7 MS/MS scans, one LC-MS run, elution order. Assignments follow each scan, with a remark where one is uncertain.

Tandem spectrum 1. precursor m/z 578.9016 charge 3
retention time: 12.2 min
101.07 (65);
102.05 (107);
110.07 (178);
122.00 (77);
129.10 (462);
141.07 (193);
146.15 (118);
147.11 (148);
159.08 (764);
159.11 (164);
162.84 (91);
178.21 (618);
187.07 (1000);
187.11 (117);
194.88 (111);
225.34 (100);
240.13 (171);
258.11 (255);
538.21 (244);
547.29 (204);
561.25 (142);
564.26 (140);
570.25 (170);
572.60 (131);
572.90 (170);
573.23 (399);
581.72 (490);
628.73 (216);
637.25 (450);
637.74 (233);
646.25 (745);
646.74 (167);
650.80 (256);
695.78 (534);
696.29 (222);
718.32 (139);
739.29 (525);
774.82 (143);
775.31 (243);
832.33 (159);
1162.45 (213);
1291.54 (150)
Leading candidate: SVPC(cam)ESNEANEANEAN
ID confidence: 80%
Competing matches: none
Explained peaks:
101.07 (65) [unassigned];
102.05 (107) [Imm-E];
110.07 (178) [unassigned];
122.00 (77) [unassigned];
129.10 (462) [unassigned];
141.07 (193) [unassigned];
146.15 (118) [unassigned];
147.11 (148) [unassigned];
159.08 (764) [unassigned];
159.11 (164) [a2];
162.84 (91) [unassigned];
178.21 (618) [unassigned];
187.07 (1000) [y2-NH3];
187.11 (117) [b2];
194.88 (111) [unassigned];
225.34 (100) [unassigned];
240.13 (171) [unassigned];
258.11 (255) [unassigned];
538.21 (244) [unassigned];
547.29 (204) [unassigned];
561.25 (142) [unassigned];
564.26 (140) [unassigned];
570.25 (170) [unassigned];
572.60 (131) [unassigned];
572.90 (170) [precursor-H2O+++];
573.23 (399) [b5];
581.72 (490) [unassigned];
628.73 (216) [unassigned];
637.25 (450) [unassigned];
637.74 (233) [unassigned];
646.25 (745) [unassigned];
646.74 (167) [unassigned];
650.80 (256) [unassigned];
695.78 (534) [unassigned];
696.29 (222) [unassigned];
718.32 (139) [unassigned];
739.29 (525) [unassigned];
774.82 (143) [unassigned];
775.31 (243) [unassigned];
832.33 (159) [y8];
1162.45 (213) [y11];
1291.54 (150) [y12]

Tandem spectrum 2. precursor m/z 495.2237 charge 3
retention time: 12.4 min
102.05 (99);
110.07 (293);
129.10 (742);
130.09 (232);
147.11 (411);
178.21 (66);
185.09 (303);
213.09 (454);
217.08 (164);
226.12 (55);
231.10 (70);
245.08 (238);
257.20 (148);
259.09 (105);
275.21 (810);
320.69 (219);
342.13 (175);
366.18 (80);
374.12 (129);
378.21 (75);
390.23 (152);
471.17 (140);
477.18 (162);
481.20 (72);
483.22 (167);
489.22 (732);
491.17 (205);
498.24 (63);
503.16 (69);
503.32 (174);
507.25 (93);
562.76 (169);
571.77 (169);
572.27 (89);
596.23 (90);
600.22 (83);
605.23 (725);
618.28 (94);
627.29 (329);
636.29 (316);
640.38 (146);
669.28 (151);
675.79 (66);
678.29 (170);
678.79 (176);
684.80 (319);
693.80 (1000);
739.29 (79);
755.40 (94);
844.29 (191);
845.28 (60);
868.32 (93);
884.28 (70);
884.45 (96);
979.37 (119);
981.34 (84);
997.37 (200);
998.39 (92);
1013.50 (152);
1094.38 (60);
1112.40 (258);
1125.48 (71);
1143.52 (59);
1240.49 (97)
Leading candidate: PDEEEEDHIDKK
ID confidence: 99%
Competing matches: none
Formula: C61H94N16O27 | Precursor mass error: +1.2 ppm | Matched intensity: 83% | Cleavages seen: 11 of 11 | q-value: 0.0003 | Residues the ladder does not order: none
Explained peaks:
102.05 (99) [Imm-E];
110.07 (293) [Imm-H];
129.10 (742) [y1-H2O];
130.09 (232) [y1-NH3];
147.11 (411) [y1];
178.21 (66) [unassigned];
185.09 (303) [a2];
213.09 (454) [b2];
217.08 (164) [internal DE-CO];
226.12 (55) [unassigned];
231.10 (70) [internal EE-CO];
245.08 (238) [internal DE];
257.20 (148) [y2-H2O];
259.09 (105) [internal EE];
275.21 (810) [y2];
320.69 (219) [y5++];
342.13 (175) [b3];
366.18 (80) [internal DHI];
374.12 (129) [internal DEE];
378.21 (75) [y6++];
390.23 (152) [y3];
471.17 (140) [b4];
477.18 (162) [unassigned];
481.20 (72) [internal DHID];
483.22 (167) [unassigned];
489.22 (732) [precursor-H2O+++];
491.17 (205) [b8++];
498.24 (63) [y8-H2O++];
503.16 (69) [internal DEEE];
503.32 (174) [y4];
507.25 (93) [y8++];
562.76 (169) [y9-H2O++];
571.77 (169) [y9++];
572.27 (89) [y9++ isotope];
596.23 (90) [b10-H2O++];
600.22 (83) [b5];
605.23 (725) [b10++];
618.28 (94) [unassigned];
627.29 (329) [y10-H2O++];
636.29 (316) [y10++];
640.38 (146) [y5];
669.28 (151) [b11++];
675.79 (66) [unassigned];
678.29 (170) [unassigned];
678.79 (176) [unassigned];
684.80 (319) [y11-H2O++];
693.80 (1000) [y11++];
739.29 (79) [unassigned];
755.40 (94) [y6];
844.29 (191) [b7];
845.28 (60) [unassigned];
868.32 (93) [unassigned];
884.28 (70) [unassigned];
884.45 (96) [y7];
979.37 (119) [unassigned];
981.34 (84) [b8];
997.37 (200) [unassigned];
998.39 (92) [unassigned];
1013.50 (152) [y8];
1094.38 (60) [unassigned];
1112.40 (258) [unassigned];
1125.48 (71) [unassigned];
1143.52 (59) [unassigned];
1240.49 (97) [unassigned]

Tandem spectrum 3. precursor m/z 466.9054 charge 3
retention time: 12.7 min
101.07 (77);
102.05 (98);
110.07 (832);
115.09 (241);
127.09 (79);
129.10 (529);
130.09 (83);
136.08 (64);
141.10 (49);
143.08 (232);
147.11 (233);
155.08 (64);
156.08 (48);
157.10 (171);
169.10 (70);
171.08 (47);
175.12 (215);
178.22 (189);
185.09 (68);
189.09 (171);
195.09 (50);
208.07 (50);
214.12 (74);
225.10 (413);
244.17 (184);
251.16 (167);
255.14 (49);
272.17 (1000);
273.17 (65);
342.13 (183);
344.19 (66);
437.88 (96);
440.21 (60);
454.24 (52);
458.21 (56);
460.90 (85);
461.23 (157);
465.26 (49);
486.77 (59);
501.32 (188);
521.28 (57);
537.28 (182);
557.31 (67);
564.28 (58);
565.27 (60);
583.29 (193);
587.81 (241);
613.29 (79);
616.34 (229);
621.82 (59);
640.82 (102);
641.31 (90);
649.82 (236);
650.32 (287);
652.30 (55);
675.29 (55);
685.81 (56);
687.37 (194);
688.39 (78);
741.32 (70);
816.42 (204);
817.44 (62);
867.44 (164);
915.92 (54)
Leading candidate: SHTSGIEADTKPR
ID confidence: 99%
Competing matches: none
Formula: C57H95N19O22 | Precursor mass error: +3.2 ppm | Matched intensity: 53% | Cleavages seen: 9 of 12 | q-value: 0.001 | Residues the ladder does not order: S1-H2, S4-G5, T10-K11
Explained peaks:
101.07 (77) [unassigned];
102.05 (98) [Imm-E];
110.07 (832) [Imm-H];
115.09 (241) [unassigned];
127.09 (79) [unassigned];
129.10 (529) [unassigned];
130.09 (83) [unassigned];
136.08 (64) [unassigned];
141.10 (49) [unassigned];
143.08 (232) [unassigned];
147.11 (233) [unassigned];
155.08 (64) [unassigned];
156.08 (48) [unassigned];
157.10 (171) [unassigned];
169.10 (70) [unassigned];
171.08 (47) [internal TS-H2O];
175.12 (215) [y1];
178.22 (189) [unassigned];
185.09 (68) [unassigned];
189.09 (171) [internal TS];
195.09 (50) [unassigned];
208.07 (50) [unassigned];
214.12 (74) [unassigned];
225.10 (413) [b2];
244.17 (184) [unassigned];
251.16 (167) [y4++];
255.14 (49) [y2-NH3];
272.17 (1000) [y2];
273.17 (65) [y2 isotope];
342.13 (183) [unassigned];
344.19 (66) [y6++];
437.88 (96) [unassigned];
440.21 (60) [unassigned];
454.24 (52) [unassigned];
458.21 (56) [unassigned];
460.90 (85) [precursor-H2O+++];
461.23 (157) [precursor-NH3+++];
465.26 (49) [y8++];
486.77 (59) [unassigned];
501.32 (188) [y4];
521.28 (57) [unassigned];
537.28 (182) [y10++];
557.31 (67) [unassigned];
564.28 (58) [b11++];
565.27 (60) [b6-H2O];
583.29 (193) [b6];
587.81 (241) [y11++];
613.29 (79) [unassigned];
616.34 (229) [y5];
621.82 (59) [unassigned];
640.82 (102) [unassigned];
641.31 (90) [unassigned];
649.82 (236) [unassigned];
650.32 (287) [unassigned];
652.30 (55) [unassigned];
675.29 (55) [unassigned];
685.81 (56) [unassigned];
687.37 (194) [y6];
688.39 (78) [y6 isotope];
741.32 (70) [unassigned];
816.42 (204) [y7];
817.44 (62) [unassigned];
867.44 (164) [unassigned];
915.92 (54) [unassigned]

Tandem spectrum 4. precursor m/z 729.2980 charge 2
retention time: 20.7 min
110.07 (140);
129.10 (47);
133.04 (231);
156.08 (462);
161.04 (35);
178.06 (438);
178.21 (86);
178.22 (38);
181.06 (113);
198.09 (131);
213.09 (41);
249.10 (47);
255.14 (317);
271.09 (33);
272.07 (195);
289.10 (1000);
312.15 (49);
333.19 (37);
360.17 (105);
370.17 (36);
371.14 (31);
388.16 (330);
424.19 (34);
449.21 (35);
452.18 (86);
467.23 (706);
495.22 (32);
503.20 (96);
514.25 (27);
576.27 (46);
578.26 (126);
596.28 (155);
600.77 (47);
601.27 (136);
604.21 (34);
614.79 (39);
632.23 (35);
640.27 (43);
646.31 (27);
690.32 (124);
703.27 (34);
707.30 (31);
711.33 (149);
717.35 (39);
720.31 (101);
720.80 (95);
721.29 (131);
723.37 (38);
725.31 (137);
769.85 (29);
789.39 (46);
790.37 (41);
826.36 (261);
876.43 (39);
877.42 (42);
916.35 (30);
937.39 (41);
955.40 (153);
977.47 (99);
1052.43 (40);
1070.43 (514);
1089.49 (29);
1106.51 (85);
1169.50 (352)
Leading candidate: C(cam)QVDETEEPDVH
ID confidence: 99%
Competing matches: none
Formula: C58H88N16O26S | Precursor mass error: +2.6 ppm | Matched intensity: 67% | Cleavages seen: 9 of 11 | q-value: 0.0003 | Residues the ladder does not order: C1-Q2
Explained peaks:
110.07 (140) [Imm-H];
129.10 (47) [unassigned];
133.04 (231) [a1];
156.08 (462) [y1];
161.04 (35) [unassigned];
178.06 (438) [unassigned];
178.21 (86) [unassigned];
178.22 (38) [unassigned];
181.06 (113) [unassigned];
198.09 (131) [unassigned];
213.09 (41) [internal PD];
249.10 (47) [unassigned];
255.14 (317) [y2];
271.09 (33) [b2-H2O];
272.07 (195) [b2-NH3];
289.10 (1000) [b2];
312.15 (49) [internal PDV];
333.19 (37) [unassigned];
360.17 (105) [a3];
370.17 (36) [y3];
371.14 (31) [b3-NH3];
388.16 (330) [b3];
424.19 (34) [unassigned];
449.21 (35) [y4-H2O];
452.18 (86) [unassigned];
467.23 (706) [y4];
495.22 (32) [unassigned];
503.20 (96) [b4];
514.25 (27) [unassigned];
576.27 (46) [unassigned];
578.26 (126) [y5-H2O];
596.28 (155) [unassigned];
600.77 (47) [unassigned];
601.27 (136) [unassigned];
604.21 (34) [unassigned];
614.79 (39) [unassigned];
632.23 (35) [b5];
640.27 (43) [y11-H2O++];
646.31 (27) [unassigned];
690.32 (124) [unassigned];
703.27 (34) [unassigned];
707.30 (31) [y6-H2O];
711.33 (149) [unassigned];
717.35 (39) [unassigned];
720.31 (101) [unassigned];
720.80 (95) [unassigned];
721.29 (131) [unassigned];
723.37 (38) [unassigned];
725.31 (137) [y6];
769.85 (29) [unassigned];
789.39 (46) [unassigned];
790.37 (41) [unassigned];
826.36 (261) [y7];
876.43 (39) [unassigned];
877.42 (42) [unassigned];
916.35 (30) [unassigned];
937.39 (41) [y8-H2O];
955.40 (153) [y8];
977.47 (99) [unassigned];
1052.43 (40) [y9-H2O];
1070.43 (514) [y9];
1089.49 (29) [unassigned];
1106.51 (85) [unassigned];
1169.50 (352) [y10]

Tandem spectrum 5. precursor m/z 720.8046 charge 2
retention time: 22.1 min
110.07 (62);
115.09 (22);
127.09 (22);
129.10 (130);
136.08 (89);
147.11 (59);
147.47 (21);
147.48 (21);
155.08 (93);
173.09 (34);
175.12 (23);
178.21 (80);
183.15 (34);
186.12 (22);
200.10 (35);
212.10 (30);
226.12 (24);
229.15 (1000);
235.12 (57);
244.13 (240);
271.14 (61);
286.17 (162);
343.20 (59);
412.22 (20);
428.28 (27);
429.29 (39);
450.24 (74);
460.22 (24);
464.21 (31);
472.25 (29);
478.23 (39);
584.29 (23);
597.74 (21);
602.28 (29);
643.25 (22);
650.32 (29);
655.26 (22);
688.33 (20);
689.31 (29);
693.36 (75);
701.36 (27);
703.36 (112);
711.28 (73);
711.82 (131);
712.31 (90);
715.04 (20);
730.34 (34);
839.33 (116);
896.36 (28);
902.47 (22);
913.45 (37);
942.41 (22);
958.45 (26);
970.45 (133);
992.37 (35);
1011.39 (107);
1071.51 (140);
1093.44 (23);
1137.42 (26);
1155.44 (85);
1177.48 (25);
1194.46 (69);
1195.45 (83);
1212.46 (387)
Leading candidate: YGKDSC(cam)QGDSGGPL
ID confidence: 99%
Competing matches: none
Formula: C58H89N17O24S | Precursor mass error: -2.8 ppm | Matched intensity: 59% | Cleavages seen: 9 of 13 | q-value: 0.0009 | Residues the ladder does not order: Y1-D4, S5-C6
Explained peaks:
110.07 (62) [unassigned];
115.09 (22) [unassigned];
127.09 (22) [internal GP-CO];
129.10 (130) [unassigned];
136.08 (89) [Imm-Y];
147.11 (59) [unassigned];
147.47 (21) [unassigned];
147.48 (21) [unassigned];
155.08 (93) [internal GP];
173.09 (34) [unassigned];
175.12 (23) [unassigned];
178.21 (80) [unassigned];
183.15 (34) [unassigned];
186.12 (22) [internal GK];
200.10 (35) [unassigned];
212.10 (30) [internal GGP];
226.12 (24) [unassigned];
229.15 (1000) [y2];
235.12 (57) [unassigned];
244.13 (240) [internal KD];
271.14 (61) [unassigned];
286.17 (162) [y3];
343.20 (59) [y4];
412.22 (20) [y5-H2O];
428.28 (27) [unassigned];
429.29 (39) [unassigned];
450.24 (74) [unassigned];
460.22 (24) [unassigned];
464.21 (31) [b4];
472.25 (29) [unassigned];
478.23 (39) [unassigned];
584.29 (23) [unassigned];
597.74 (21) [unassigned];
602.28 (29) [y7];
643.25 (22) [unassigned];
650.32 (29) [unassigned];
655.26 (22) [b13++];
688.33 (20) [unassigned];
689.31 (29) [unassigned];
693.36 (75) [unassigned];
701.36 (27) [unassigned];
703.36 (112) [unassigned];
711.28 (73) [b6];
711.82 (131) [unassigned];
712.31 (90) [unassigned];
715.04 (20) [unassigned];
730.34 (34) [y8];
839.33 (116) [b7];
896.36 (28) [b8];
902.47 (22) [unassigned];
913.45 (37) [unassigned];
942.41 (22) [unassigned];
958.45 (26) [unassigned];
970.45 (133) [unassigned];
992.37 (35) [unassigned];
1011.39 (107) [b9];
1071.51 (140) [unassigned];
1093.44 (23) [unassigned];
1137.42 (26) [b11-H2O];
1155.44 (85) [b11];
1177.48 (25) [unassigned];
1194.46 (69) [b12-H2O];
1195.45 (83) [b12-H2O isotope];
1212.46 (387) [b12]

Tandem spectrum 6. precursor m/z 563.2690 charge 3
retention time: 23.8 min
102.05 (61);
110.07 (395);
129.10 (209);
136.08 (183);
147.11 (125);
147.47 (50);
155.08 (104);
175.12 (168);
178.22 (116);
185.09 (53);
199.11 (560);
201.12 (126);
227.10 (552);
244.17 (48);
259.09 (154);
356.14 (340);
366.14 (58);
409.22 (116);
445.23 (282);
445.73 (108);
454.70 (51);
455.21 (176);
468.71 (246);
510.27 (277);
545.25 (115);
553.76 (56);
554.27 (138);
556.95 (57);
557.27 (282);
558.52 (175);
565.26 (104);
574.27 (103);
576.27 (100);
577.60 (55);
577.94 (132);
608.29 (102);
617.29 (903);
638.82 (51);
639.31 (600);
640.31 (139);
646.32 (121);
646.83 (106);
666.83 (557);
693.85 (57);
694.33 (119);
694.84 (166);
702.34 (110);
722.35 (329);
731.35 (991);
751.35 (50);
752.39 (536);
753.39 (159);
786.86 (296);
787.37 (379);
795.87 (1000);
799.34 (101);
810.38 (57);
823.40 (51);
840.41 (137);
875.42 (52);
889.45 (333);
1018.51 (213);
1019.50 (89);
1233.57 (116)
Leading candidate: PEEVSQEHIETAYR
ID confidence: 99%
Competing matches: none
Formula: C72H110N20O27 | Precursor mass error: +0.1 ppm | Matched intensity: 79% | Cleavages seen: 11 of 13 | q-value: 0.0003 | Residues the ladder does not order: S5-Q6, A12-Y13
Explained peaks:
102.05 (61) [Imm-E];
110.07 (395) [Imm-H];
129.10 (209) [unassigned];
136.08 (183) [Imm-Y];
147.11 (125) [unassigned];
147.47 (50) [unassigned];
155.08 (104) [unassigned];
175.12 (168) [y1];
178.22 (116) [unassigned];
185.09 (53) [unassigned];
199.11 (560) [a2];
201.12 (126) [unassigned];
227.10 (552) [b2];
244.17 (48) [unassigned];
259.09 (154) [internal EE];
356.14 (340) [b3];
366.14 (58) [unassigned];
409.22 (116) [y3];
445.23 (282) [y7++];
445.73 (108) [y7++ isotope];
454.70 (51) [unassigned];
455.21 (176) [b4];
468.71 (246) [b8++];
510.27 (277) [y4];
545.25 (115) [unassigned];
553.76 (56) [unassigned];
554.27 (138) [unassigned];
556.95 (57) [unassigned];
557.27 (282) [precursor-H2O+++];
558.52 (175) [unassigned];
565.26 (104) [y9-NH3++];
574.27 (103) [unassigned];
576.27 (100) [unassigned];
577.60 (55) [unassigned];
577.94 (132) [unassigned];
608.29 (102) [y10-H2O++];
617.29 (903) [y10++];
638.82 (51) [unassigned];
639.31 (600) [y5];
640.31 (139) [y5 isotope];
646.32 (121) [unassigned];
646.83 (106) [unassigned];
666.83 (557) [y11++];
693.85 (57) [unassigned];
694.33 (119) [unassigned];
694.84 (166) [unassigned];
702.34 (110) [unassigned];
722.35 (329) [y12-H2O++];
731.35 (991) [y12++];
751.35 (50) [unassigned];
752.39 (536) [y6];
753.39 (159) [y6 isotope];
786.86 (296) [y13-H2O++];
787.37 (379) [y13-NH3++];
795.87 (1000) [y13++];
799.34 (101) [b7];
810.38 (57) [unassigned];
823.40 (51) [unassigned];
840.41 (137) [unassigned];
875.42 (52) [unassigned];
889.45 (333) [y7];
1018.51 (213) [y8];
1019.50 (89) [y8 isotope];
1233.57 (116) [y10]

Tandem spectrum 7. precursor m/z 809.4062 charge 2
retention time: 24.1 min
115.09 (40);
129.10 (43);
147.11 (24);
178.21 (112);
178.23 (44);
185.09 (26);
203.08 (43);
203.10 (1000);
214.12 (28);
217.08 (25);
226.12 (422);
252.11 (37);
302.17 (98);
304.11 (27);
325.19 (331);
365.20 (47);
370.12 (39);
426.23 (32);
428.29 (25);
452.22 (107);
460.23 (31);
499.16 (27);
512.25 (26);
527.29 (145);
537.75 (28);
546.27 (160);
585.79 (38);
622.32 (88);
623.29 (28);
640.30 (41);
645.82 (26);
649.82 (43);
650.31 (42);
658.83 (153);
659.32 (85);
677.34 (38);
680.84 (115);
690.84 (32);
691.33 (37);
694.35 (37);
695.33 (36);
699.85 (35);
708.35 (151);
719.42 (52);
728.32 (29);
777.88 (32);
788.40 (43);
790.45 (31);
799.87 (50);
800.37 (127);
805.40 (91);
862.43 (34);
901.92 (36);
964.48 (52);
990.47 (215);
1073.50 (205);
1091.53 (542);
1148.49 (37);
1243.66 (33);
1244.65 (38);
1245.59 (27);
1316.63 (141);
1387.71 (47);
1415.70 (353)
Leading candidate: NHLSPQQGGATPQVPS
ID confidence: 99%
Competing matches: none
Formula: C68H108N22O24 | Precursor mass error: +4.4 ppm | Matched intensity: 75% | Cleavages seen: 11 of 15 | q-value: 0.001 | Residues the ladder does not order: N1-H2, P5-Q6, P12-Q13, P15-S16
Explained peaks:
115.09 (40) [unassigned];
129.10 (43) [unassigned];
147.11 (24) [unassigned];
178.21 (112) [unassigned];
178.23 (44) [unassigned];
185.09 (26) [y2-H2O];
203.08 (43) [unassigned];
203.10 (1000) [y2];
214.12 (28) [unassigned];
217.08 (25) [unassigned];
226.12 (422) [internal PQ];
252.11 (37) [b2];
302.17 (98) [y3];
304.11 (27) [unassigned];
325.19 (331) [internal PQV];
365.20 (47) [b3];
370.12 (39) [unassigned];
426.23 (32) [internal LSPQ];
428.29 (25) [unassigned];
452.22 (107) [b4];
460.23 (31) [b9++];
499.16 (27) [unassigned];
512.25 (26) [unassigned];
527.29 (145) [y5];
537.75 (28) [b11-NH3++];
546.27 (160) [b11++];
585.79 (38) [b12-H2O++];
622.32 (88) [unassigned];
623.29 (28) [unassigned];
640.30 (41) [unassigned];
645.82 (26) [unassigned];
649.82 (43) [b13-H2O++];
650.31 (42) [b13-NH3++];
658.83 (153) [b13++];
659.32 (85) [b6-H2O];
677.34 (38) [b6];
680.84 (115) [unassigned];
690.84 (32) [unassigned];
691.33 (37) [unassigned];
694.35 (37) [unassigned];
695.33 (36) [unassigned];
699.85 (35) [b14-NH3++];
708.35 (151) [b14++];
719.42 (52) [unassigned];
728.32 (29) [unassigned];
777.88 (32) [unassigned];
788.40 (43) [unassigned];
790.45 (31) [unassigned];
799.87 (50) [unassigned];
800.37 (127) [unassigned];
805.40 (91) [b7];
862.43 (34) [b8];
901.92 (36) [unassigned];
964.48 (52) [unassigned];
990.47 (215) [b10];
1073.50 (205) [b11-H2O];
1091.53 (542) [b11];
1148.49 (37) [unassigned];
1243.66 (33) [unassigned];
1244.65 (38) [unassigned];
1245.59 (27) [unassigned];
1316.63 (141) [b13];
1387.71 (47) [a14];
1415.70 (353) [b14]

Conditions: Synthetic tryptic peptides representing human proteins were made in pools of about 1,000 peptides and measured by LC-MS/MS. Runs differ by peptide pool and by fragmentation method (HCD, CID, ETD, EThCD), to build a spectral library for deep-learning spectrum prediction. Experimental condition: run type: standard; material: synthetic tryptic peptide pool. These are HCD spectra acquired on Orbitrap Fusion ETD. The sample consists of synthetic peptides.